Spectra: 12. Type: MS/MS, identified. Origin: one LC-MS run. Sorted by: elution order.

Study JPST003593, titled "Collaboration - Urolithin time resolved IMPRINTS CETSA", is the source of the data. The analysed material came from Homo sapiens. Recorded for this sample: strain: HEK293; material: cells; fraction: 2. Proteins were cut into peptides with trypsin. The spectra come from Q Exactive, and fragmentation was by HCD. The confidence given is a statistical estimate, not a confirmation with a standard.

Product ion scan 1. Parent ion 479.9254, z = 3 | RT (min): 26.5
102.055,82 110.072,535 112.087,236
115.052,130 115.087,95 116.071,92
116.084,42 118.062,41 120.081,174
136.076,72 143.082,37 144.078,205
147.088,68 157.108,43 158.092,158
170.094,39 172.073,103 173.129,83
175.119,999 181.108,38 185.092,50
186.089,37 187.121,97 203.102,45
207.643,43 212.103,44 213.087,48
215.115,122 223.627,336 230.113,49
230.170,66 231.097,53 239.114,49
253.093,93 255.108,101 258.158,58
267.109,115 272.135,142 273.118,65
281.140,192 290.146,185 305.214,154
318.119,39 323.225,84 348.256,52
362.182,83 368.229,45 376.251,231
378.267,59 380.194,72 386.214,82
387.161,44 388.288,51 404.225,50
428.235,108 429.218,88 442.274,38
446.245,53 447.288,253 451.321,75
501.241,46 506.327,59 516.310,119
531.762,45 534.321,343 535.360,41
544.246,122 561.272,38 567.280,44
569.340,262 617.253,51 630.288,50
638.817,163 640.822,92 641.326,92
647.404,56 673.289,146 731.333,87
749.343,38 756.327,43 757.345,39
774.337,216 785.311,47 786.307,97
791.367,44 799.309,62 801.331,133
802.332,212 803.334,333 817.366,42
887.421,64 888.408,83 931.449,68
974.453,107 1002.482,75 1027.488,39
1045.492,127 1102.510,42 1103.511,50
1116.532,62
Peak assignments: y1 = 175.119, y2 = 290.146, y3 = 446.245, y3(2+) = 223.627, y4 = 561.272, y4(2+) = 281.140, y6 = 791.367, y9(2+) = 531.762, b1 = 376.251, b2 = 447.288, b3 = 534.321, b4 = 647.404, y1-H2O = 157.108, y1-NH3 = 158.092, y2-H2O = 272.135, y2-NH3 = 273.118, y3-H2O = 428.235, y3-NH3 = 429.218, y3-NH3(2+) = 215.115, y4-NH3 = 544.246, y5-NH3 = 673.289, y6-NH3 = 774.337, y7-NH3 = 887.421, y8-NH3 = 974.453, y9-NH3 = 1045.492, b3-H2O = 516.310, a1 = 348.256, a3 = 506.327, internal-TE-CO = 203.102, internal-TE-H2O = 213.087, internal-TE = 231.097, internal-DRD = 387.161, imm. E = 102.055, imm. R-NH3 = 112.087, cleaved tag = 305.214
Ranking:
* (+304.21)-AASLTEDRDR | 99%

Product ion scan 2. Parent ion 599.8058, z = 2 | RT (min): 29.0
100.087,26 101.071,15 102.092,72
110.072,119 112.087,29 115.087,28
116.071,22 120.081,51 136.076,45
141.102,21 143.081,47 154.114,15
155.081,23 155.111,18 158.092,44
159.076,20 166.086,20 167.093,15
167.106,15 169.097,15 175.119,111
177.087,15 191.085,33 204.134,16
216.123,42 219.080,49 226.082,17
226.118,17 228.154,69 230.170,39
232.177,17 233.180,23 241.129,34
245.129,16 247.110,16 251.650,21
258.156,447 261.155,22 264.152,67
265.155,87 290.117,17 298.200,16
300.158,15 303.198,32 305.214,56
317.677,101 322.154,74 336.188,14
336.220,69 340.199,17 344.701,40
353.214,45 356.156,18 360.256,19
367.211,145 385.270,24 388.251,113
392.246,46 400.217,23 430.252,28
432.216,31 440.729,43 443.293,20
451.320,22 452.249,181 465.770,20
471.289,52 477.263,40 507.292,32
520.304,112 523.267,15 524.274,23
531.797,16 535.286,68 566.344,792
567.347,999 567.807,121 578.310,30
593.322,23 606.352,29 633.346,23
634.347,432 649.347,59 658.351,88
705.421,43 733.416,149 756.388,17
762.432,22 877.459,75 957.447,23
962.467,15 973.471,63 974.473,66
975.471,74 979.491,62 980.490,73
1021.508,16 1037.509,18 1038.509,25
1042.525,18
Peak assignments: y1 = 175.119, y2 = 322.154, b2 = 477.263, b3 = 578.310, b4 = 649.347, b5 = 762.432, b6 = 877.459, y1-NH3 = 158.092, y2-CH4SO = 258.156, y6-CH4SO = 658.351, precursor-CH4SO(2+) = 567.807, imm. R-NH3 = 112.087, cleaved tag = 305.214
Ranking:
* (+304.21)-GDTALDM(+15.99)R | 90%

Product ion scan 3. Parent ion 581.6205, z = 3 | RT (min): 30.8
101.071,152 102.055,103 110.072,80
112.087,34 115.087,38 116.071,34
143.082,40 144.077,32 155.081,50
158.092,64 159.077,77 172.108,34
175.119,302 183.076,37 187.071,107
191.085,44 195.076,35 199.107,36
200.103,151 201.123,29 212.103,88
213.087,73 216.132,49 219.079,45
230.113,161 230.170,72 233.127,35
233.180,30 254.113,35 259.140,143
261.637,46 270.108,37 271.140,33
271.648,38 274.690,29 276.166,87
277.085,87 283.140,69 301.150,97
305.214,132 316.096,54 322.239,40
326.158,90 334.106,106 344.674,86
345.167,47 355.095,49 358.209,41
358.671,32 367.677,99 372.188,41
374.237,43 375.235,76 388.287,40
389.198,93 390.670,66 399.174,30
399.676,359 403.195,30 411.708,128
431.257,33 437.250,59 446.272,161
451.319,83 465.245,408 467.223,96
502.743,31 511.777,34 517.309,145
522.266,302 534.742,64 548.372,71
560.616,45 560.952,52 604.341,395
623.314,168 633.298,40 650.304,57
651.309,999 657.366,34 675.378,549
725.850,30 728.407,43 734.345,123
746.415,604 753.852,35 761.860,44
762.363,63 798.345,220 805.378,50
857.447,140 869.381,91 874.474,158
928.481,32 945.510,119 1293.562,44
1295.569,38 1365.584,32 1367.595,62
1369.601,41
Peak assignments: y1 = 175.119, y2 = 276.166, y3 = 375.235, y4 = 446.272, y5 = 517.309, y6 = 604.341, y7 = 675.378, y8 = 746.415, y9 = 874.474, y10 = 945.510, b1 = 465.245, b2 = 522.266, b3 = 651.309, b4 = 798.345, b5 = 869.381, y1-NH3 = 158.092, y2-NH3 = 259.140, y3-NH3 = 358.209, y7-H2O = 657.366, y8-H2O = 728.407, y9-NH3 = 857.447, y10-NH3 = 928.481, b3-H2O = 633.298, b4-CH4SO = 734.345, b5-CH4SO = 805.378, a1 = 437.250, a3 = 623.314, internal-AA-CO = 115.087, internal-AA = 143.082, internal-AS = 159.077, internal-AQ-CO = 172.108, internal-GE = 187.071, internal-M(+15.99)A-CO = 191.085, internal-AQ = 200.103, internal-VT = 201.123, internal-AAS-H2O = 212.103, internal-M(+15.99)A = 219.079, internal-AAS = 230.113, internal-AQA = 271.140, internal-EM(+15.99) = 277.085, internal-AASA = 301.150, internal-GEM(+15.99)-H2O = 316.096, internal-GEM(+15.99) = 334.106, imm. Q = 101.071, imm. E = 102.055, imm. R-NH3 = 112.087, cleaved tag = 305.214
Ranking:
* (+304.21)-C(+57.02)GEM(+15.99)AQAASAAVTR | 99%

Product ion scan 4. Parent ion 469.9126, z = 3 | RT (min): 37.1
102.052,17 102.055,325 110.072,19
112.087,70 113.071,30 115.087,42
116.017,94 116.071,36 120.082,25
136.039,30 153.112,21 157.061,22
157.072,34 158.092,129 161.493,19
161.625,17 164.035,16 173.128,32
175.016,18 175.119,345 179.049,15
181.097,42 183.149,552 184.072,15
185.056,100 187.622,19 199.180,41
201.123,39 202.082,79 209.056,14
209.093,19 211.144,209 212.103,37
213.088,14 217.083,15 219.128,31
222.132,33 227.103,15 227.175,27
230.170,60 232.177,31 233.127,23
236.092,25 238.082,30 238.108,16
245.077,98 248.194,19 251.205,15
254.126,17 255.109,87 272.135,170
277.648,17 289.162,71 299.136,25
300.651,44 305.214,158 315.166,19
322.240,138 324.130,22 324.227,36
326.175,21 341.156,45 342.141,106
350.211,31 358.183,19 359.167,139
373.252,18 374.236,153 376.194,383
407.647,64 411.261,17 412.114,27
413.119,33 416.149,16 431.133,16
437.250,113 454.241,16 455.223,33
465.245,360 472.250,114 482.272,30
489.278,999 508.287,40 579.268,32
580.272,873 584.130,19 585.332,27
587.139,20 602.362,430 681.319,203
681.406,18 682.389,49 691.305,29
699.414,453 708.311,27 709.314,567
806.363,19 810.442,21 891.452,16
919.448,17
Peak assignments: y1 = 175.119, y2 = 289.162, y3 = 376.194, y4 = 489.278, y5 = 602.362, y6 = 699.414, y6(2+) = 350.211, y8(2+) = 472.250, y8(3+) = 315.166, b1 = 465.245, b2 = 580.272, b3 = 709.314, b4 = 806.363, b5 = 919.448, y1-NH3 = 158.092, y2-NH3 = 272.135, y3-H2O = 358.183, y3-NH3 = 359.167, y5-NH3 = 585.332, y6-H2O = 681.406, y6-NH3 = 682.389, y7-H2O = 810.442, b3-H2O = 691.305, a1 = 437.250, a3 = 681.319, a5 = 891.452, internal-LS-CO = 173.128, internal-PI-CO = 183.149, internal-SN-H2O = 184.072, internal-IL-CO = 199.180, internal-LS = 201.123, internal-SN = 202.082, internal-EP-H2O = 209.093, internal-PI = 211.144, internal-DE-CO = 217.083, internal-EP = 227.103, internal-IL = 227.175, internal-DE = 245.077, internal-PIL = 324.227, internal-PILS = 411.261, imm. E = 102.055, imm. R-NH3 = 112.087, cleaved tag = 305.214
Ranking:
* (+304.21)-C(+57.02)DEPILSNR | 99%

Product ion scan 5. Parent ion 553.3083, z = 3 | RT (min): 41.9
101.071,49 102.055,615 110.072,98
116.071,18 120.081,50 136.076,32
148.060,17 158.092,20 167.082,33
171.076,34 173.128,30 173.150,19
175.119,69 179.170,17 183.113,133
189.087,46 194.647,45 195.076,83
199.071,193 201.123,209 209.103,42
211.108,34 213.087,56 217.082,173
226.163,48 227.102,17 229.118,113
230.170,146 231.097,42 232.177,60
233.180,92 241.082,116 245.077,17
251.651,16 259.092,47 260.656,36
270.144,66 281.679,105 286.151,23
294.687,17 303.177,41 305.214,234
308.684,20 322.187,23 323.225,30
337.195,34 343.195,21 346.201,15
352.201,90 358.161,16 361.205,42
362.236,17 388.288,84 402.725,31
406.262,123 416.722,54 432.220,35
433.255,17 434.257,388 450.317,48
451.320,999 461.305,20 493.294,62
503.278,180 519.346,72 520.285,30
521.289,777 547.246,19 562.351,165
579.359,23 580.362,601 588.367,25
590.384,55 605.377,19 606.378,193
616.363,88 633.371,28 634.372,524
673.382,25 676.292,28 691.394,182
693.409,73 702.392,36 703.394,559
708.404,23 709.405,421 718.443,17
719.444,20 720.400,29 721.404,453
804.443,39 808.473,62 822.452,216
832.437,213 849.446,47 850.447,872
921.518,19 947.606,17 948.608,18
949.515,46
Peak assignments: y1 = 451.320, y1(2+) = 226.163, y2 = 580.362, y3 = 709.405, y4 = 808.473, b1 = 434.257, b2 = 521.289, b3 = 634.372, b4 = 721.404, b5 = 850.447, b6 = 949.515, y2-H2O = 562.351, y2-H2O(2+) = 281.679, y3-H2O = 691.394, y3-H2O(2+) = 346.201, b2-H2O = 503.278, b3-H2O = 616.363, b4-H2O = 703.394, b5-H2O = 832.437, a1 = 406.262, a2 = 493.294, a3 = 606.378, a4 = 693.409, a5 = 822.452, a6 = 921.518, internal-SL-CO = 173.128, internal-SL-H2O = 183.113, internal-SE-CO = 189.087, internal-SE-H2O = 199.071, internal-SL = 201.123, internal-EV-H2O = 211.108, internal-SE = 217.082, internal-EV = 229.118, internal-EE-CO = 231.097, internal-EE-H2O = 241.082, internal-EE = 259.092, internal-EVE = 358.161, imm. E = 102.055, cleaved tag = 305.214
Ranking:
* (+304.21)-ESLSEVEEK(+304.21) | 99%

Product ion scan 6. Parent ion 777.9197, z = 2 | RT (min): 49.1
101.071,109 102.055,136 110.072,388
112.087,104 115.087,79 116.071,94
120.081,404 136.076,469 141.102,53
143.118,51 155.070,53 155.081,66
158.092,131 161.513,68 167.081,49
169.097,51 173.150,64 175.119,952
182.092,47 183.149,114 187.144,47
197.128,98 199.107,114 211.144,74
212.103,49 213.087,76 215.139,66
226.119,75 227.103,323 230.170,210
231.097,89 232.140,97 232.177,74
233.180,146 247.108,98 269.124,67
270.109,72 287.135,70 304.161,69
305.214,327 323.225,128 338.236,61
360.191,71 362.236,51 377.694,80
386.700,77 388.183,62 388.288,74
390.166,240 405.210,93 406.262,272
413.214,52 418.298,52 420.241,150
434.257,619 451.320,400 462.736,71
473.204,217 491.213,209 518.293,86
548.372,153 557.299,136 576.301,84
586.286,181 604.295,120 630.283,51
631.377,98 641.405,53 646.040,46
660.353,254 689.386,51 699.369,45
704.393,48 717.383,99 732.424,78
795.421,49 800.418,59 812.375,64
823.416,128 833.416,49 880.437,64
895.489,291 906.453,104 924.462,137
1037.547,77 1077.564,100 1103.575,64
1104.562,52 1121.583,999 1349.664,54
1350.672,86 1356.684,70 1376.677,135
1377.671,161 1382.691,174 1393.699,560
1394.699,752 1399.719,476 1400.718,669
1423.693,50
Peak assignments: y1 = 175.119, y2 = 304.161, y3 = 405.210, y4 = 518.293, y5 = 631.377, y6 = 732.424, y7 = 895.489, y9 = 1121.583, b1 = 434.257, b3 = 660.353, b4 = 823.416, b5 = 924.462, b6 = 1037.547, y1-NH3 = 158.092, y2-NH3 = 287.135, y3-NH3 = 388.183, y9-H2O = 1103.575, y9-NH3 = 1104.562, b5-H2O = 906.453, a1 = 406.262, a4 = 795.421, internal-PEY = 390.166, internal-PEYT = 491.213, internal-PEYTL = 604.295, internal-PEYTLL = 717.383, imm. E = 102.055, imm. R-NH3 = 112.087, imm. Y = 136.076, cleaved tag = 305.214
Ranking:
* (+304.21)-EPEYTLLTER | 99%

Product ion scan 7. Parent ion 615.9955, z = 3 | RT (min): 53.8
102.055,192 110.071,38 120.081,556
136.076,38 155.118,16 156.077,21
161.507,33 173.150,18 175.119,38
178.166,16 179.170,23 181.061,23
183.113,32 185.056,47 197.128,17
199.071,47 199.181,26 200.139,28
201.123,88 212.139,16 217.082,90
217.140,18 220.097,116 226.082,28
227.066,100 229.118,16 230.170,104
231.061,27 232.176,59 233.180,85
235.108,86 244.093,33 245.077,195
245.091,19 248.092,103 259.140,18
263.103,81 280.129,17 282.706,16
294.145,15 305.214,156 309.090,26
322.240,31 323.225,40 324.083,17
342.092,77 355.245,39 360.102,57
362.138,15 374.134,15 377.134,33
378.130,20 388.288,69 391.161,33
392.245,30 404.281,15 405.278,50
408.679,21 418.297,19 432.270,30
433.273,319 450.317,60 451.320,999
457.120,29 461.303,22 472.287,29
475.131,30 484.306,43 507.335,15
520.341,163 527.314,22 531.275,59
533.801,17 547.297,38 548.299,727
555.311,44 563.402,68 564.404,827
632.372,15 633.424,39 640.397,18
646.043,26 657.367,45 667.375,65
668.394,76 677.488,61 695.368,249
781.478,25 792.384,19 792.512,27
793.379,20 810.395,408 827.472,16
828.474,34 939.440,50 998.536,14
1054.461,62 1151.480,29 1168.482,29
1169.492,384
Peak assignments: y1 = 451.320, y2 = 564.404, y2(2+) = 282.706, y3 = 677.488, y4 = 792.512, b1 = 433.273, b2 = 548.299, b3 = 695.368, b4 = 810.395, b5 = 939.440, b6 = 1054.461, b7 = 1169.492, b2-NH3 = 531.275, b4-H2O = 792.384, b7-H2O = 1151.480, a1 = 405.278, a3 = 667.375, internal-DI-CO = 201.123, internal-DE-CO = 217.082, internal-DE-H2O = 227.066, internal-DI = 229.118, internal-DD = 231.061, internal-DF-CO = 235.108, internal-DE = 245.077, internal-DF = 263.103, internal-DED-H2O = 342.092, internal-DED = 360.102, internal-DFD = 378.130, internal-DEDD = 475.131, imm. E = 102.055, imm. F = 120.081, cleaved tag = 305.214
Ranking:
* (+304.21)-QDFDEDDILK(+304.21) | 99%

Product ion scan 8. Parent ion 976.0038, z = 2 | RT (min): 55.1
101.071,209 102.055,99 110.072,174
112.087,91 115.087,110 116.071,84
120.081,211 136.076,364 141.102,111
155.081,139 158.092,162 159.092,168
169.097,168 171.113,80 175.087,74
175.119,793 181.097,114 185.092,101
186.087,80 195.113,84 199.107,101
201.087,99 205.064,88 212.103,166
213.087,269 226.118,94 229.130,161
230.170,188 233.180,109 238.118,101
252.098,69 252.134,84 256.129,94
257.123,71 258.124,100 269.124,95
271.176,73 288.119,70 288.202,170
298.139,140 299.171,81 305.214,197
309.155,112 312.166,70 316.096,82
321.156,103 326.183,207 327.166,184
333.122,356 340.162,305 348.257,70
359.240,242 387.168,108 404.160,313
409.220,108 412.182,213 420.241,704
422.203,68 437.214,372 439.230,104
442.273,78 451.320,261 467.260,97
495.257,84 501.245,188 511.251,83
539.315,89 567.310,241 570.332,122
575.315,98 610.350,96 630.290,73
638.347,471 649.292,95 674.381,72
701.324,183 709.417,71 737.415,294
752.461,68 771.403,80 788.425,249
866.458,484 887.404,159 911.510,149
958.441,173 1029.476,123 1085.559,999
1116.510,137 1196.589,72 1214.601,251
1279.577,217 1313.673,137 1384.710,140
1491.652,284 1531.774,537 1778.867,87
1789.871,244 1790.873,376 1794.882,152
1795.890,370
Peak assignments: y1 = 175.119, y2 = 288.202, y3 = 359.240, y5 = 575.315, y6 = 674.381, y7 = 788.425, y10 = 1085.559, y11 = 1214.601, y12 = 1313.673, y13 = 1384.710, y14 = 1531.774, b1 = 420.241, b2 = 567.310, b3 = 638.347, b4 = 737.415, b5 = 866.458, y1-NH3 = 158.092, y2-NH3 = 271.176, y7-NH3 = 771.403, y11-H2O = 1196.589, a2 = 539.315, a3 = 610.350, a4 = 709.417, internal-SEA = 288.119, internal-EPA = 298.139, internal-PAEN = 412.182, internal-PAENV = 511.251, imm. E = 102.055, imm. R-NH3 = 112.087, imm. F = 120.081, cleaved tag = 305.214
Ranking:
* (+304.21)-DFAVEPAENVSEALR | 99%

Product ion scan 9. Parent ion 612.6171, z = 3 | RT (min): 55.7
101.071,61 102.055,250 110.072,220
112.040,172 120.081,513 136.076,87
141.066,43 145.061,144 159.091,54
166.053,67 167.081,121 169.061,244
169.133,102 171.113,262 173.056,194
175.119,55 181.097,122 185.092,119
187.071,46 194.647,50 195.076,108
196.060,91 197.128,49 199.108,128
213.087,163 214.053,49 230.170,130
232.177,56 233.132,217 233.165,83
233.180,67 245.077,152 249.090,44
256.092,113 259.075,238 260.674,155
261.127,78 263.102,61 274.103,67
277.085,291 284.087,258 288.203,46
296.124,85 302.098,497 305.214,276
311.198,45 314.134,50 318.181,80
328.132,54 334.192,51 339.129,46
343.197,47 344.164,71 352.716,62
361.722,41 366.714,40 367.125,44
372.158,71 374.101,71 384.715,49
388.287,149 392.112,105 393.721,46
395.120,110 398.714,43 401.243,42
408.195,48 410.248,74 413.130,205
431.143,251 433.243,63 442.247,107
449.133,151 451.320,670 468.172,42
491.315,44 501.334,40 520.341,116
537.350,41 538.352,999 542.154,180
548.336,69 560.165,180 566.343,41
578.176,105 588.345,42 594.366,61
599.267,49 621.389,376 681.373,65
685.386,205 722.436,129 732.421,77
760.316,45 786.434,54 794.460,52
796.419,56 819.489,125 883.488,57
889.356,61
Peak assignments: y1 = 451.320, y2 = 538.352, y3 = 685.386, y3(2+) = 343.197, y4 = 786.434, y4(2+) = 393.721, y5 = 883.488, y5(2+) = 442.247, b2 = 187.071, b3 = 302.098, b4 = 431.143, b5 = 578.176, y2-H2O = 520.341, y2-H2O(2+) = 260.674, y3-CH4SO = 621.389, y3-CH4SO(2+) = 311.198, y3-H2O(2+) = 334.192, y4-CH4SO = 722.436, y4-CH4SO(2+) = 361.722, y4-H2O(2+) = 384.715, y5-CH4SO = 819.489, y5-CH4SO(2+) = 410.248, y5-H2O(2+) = 433.243, b2-H2O = 169.061, b3-H2O = 284.087, b4-H2O = 413.130, b5-H2O = 560.165, b8-CH4SO = 889.356, a1 = 102.055, a3 = 274.103, internal-GD-CO = 145.061, internal-PT-CO = 171.113, internal-GD = 173.056, internal-PT-H2O = 181.097, internal-DP-CO = 185.092, internal-PT = 199.108, internal-DP = 213.087, internal-M(+15.99)I-CO = 233.132, internal-DE = 245.077, internal-TM(+15.99) = 249.090, internal-EM(+15.99)-H2O = 259.075, internal-M(+15.99)I = 261.127, internal-FD = 263.102, internal-EM(+15.99) = 277.085, internal-DPT-H2O = 296.124, internal-DPT = 314.134, internal-DEM(+15.99)-H2O = 374.101, internal-DEM(+15.99) = 392.112, internal-M(+15.99)IF = 408.195, internal-GDEM(+15.99) = 449.133, imm. F = 120.081, cleaved tag = 305.214
Ranking:
* (+42.01)-SGDEM(+15.99)IFDPTM(+15.99)SK(+304.21) | 99%

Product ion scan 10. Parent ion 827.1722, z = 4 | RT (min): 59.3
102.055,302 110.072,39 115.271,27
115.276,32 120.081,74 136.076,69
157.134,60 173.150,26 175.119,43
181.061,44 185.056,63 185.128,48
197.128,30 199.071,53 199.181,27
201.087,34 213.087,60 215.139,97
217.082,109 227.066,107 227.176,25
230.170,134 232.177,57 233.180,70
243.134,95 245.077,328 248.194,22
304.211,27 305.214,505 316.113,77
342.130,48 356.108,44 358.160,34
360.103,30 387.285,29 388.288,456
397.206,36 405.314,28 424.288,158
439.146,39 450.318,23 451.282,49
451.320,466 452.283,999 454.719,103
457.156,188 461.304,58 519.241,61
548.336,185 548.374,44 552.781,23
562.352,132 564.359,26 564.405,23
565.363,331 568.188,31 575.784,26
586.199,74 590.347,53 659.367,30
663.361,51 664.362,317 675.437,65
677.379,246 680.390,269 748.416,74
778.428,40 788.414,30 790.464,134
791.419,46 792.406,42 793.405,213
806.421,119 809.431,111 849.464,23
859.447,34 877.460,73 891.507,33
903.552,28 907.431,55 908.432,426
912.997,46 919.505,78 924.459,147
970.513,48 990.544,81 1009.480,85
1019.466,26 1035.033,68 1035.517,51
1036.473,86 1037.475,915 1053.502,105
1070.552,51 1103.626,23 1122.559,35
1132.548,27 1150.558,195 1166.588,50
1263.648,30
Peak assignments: y1 = 451.320, y2 = 565.363, y3 = 680.390, y4 = 809.431, y5 = 924.459, y6 = 1053.502, y7 = 1166.588, b1 = 452.283, b3 = 664.362, b4 = 793.405, b5 = 908.432, b6 = 1037.475, b7 = 1150.558, b8 = 1263.648, b10(2+) = 912.997, b11(2+) = 970.513, b12(2+) = 1035.033, b13(2+) = 1070.552, y2-NH3 = 548.336, y3-NH3 = 663.361, y4-H2O = 791.419, y4-NH3 = 792.406, y5-NH3 = 907.431, y6-NH3 = 1036.473, b6-H2O = 1019.466, b7-H2O = 1132.548, a1 = 424.288, a6 = 1009.480, a7 = 1122.559, internal-AL-CO = 157.134, internal-AL = 185.128, internal-IL-CO = 199.181, internal-EA = 201.087, internal-PD = 213.087, internal-EI-CO = 215.139, internal-DE-CO = 217.082, internal-DE-H2O = 227.066, internal-IL = 227.176, internal-EI = 243.134, internal-DE = 245.077, internal-DEA = 316.113, internal-PDE = 342.130, internal-DEI = 358.160, internal-DED = 360.103, internal-PDED = 457.156, internal-EK(+304.21) = 562.352, internal-PDEDE = 586.199, internal-EK(+304.21)D-H2O = 659.367, internal-LEK(+304.21) = 675.437, internal-EK(+304.21)D = 677.379, internal-K(+304.21)DEA = 748.416, internal-LEK(+304.21)D = 790.464, internal-EK(+304.21)DE = 806.421, imm. E = 102.055, imm. F = 120.081, cleaved tag = 305.214
Ranking:
* (+304.21)-FPDEDEILEK(+304.21)DEALEDEDNK(+304.21) | 99%

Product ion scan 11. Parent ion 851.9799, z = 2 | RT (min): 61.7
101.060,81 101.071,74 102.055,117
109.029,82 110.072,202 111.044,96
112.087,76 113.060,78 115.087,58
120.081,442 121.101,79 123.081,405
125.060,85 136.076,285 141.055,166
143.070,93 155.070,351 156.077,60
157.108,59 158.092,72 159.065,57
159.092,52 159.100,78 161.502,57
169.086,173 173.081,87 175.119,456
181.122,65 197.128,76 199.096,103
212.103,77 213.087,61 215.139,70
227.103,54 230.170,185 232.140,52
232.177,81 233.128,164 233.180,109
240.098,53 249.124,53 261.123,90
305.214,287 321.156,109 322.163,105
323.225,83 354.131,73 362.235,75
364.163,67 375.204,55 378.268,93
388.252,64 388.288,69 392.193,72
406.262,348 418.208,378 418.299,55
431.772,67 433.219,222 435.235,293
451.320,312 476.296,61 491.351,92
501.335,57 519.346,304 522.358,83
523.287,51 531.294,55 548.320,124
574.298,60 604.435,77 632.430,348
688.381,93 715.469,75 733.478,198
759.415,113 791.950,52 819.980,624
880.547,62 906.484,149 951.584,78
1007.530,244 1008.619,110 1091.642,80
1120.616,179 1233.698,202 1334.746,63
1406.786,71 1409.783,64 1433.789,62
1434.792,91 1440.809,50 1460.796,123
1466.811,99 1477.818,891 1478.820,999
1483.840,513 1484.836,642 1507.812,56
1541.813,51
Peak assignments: y1 = 175.119, y3 = 435.235, y4 = 548.320, b1 = 406.262, b2 = 519.346, b3 = 632.430, b4 = 733.478, b5 = 880.547, b6 = 951.584, y1-H2O = 157.108, y1-NH3 = 158.092, y2-NH3 = 321.156, y3-NH3 = 418.208, y4-NH3 = 531.294, y6-CH4SO = 688.381, y7-CH4SO = 759.415, y8-CH4SO = 906.484, y9-CH4SO = 1007.530, y10-CH4SO = 1120.616, y11-CH4SO = 1233.698, b2-H2O = 501.335, b4-H2O = 715.469, b8-CH4SO = 1091.642, a1 = 378.268, a2 = 491.351, a3 = 604.435, precursor-CH4SO(2+) = 819.980, imm. R-NH3 = 112.087, imm. F = 120.081, imm. Y = 136.076, cleaved tag = 305.214
Ranking:
* (+304.21)-TLITFAGM(+15.99)IPYR | 99%

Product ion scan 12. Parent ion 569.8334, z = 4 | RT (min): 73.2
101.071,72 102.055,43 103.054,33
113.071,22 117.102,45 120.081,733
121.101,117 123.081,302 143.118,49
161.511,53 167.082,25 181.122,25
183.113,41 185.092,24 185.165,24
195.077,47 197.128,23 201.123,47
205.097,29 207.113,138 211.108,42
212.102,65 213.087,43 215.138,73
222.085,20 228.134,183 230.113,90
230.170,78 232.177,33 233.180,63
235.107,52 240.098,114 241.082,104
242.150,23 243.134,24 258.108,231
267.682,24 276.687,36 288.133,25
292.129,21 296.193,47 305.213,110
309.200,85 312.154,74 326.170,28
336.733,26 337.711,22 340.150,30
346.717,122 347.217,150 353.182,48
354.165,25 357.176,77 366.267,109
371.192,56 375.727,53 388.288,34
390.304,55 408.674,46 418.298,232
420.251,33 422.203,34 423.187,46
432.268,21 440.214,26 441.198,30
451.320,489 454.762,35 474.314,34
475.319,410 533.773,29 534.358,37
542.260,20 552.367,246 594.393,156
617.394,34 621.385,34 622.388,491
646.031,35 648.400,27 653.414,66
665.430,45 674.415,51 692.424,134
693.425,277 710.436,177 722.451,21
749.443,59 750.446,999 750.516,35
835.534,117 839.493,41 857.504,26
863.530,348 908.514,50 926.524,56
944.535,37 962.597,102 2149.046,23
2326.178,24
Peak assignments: y1 = 451.320, y2 = 552.367, y2(2+) = 276.687, y3 = 653.414, y4 = 710.436, y5 = 857.504, y6 = 944.535, b1 = 418.298, b2 = 475.319, b3 = 622.388, b4 = 693.425, b5 = 750.446, b6 = 863.530, b7 = 962.597, y2-H2O = 534.358, y2-H2O(2+) = 267.682, y4-H2O = 692.424, y4-H2O(2+) = 346.717, y5-H2O = 839.493, y5-H2O(2+) = 420.251, y6-H2O = 926.524, a1 = 390.304, a3 = 594.393, a4 = 665.430, a5 = 722.451, a6 = 835.534, internal-IS-H2O = 183.113, internal-IS = 201.123, internal-GF = 205.097, internal-SF-CO = 207.113, internal-EI-CO = 215.138, internal-VQ = 228.134, internal-QE-CO = 230.113, internal-SF = 235.107, internal-QE-H2O = 240.098, internal-AGL = 242.150, internal-EI = 243.134, internal-QE = 258.108, internal-SFG = 292.129, internal-QEI-H2O = 353.182, internal-VQE = 357.176, internal-QEI = 371.192, imm. Q = 101.071, imm. E = 102.055, imm. F = 120.081, cleaved tag = 305.213
Ranking:
* (+304.21)-LGFAGLVQEISFGTTK(+304.21) | 99%